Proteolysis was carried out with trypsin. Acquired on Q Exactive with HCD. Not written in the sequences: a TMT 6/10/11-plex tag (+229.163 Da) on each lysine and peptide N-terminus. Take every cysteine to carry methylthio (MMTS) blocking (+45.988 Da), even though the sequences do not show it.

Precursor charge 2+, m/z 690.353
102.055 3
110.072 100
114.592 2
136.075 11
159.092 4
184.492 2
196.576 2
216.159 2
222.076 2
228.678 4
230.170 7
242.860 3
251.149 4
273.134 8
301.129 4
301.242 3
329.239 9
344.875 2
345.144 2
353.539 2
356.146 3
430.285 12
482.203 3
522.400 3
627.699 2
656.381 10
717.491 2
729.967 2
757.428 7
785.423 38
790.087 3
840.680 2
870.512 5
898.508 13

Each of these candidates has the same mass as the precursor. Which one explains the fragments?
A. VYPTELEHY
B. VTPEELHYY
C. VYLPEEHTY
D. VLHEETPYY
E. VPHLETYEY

Chosen: B (VTPEELHYY).

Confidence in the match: good
Peak identities: imm E 102.055 | imm H 110.072 | imm Y 136.075 | whole tag 230.170 | internal LH 251.149 | internal HY-CO 273.134 | internal HY 301.129 | a1 301.242 | b1 329.239 | y2 345.144 | internal PEE 356.146 | b2 430.285 | y3 482.203 | b4 656.381 | a5 757.428 | b5 785.423 | a6 870.512 | b6 898.508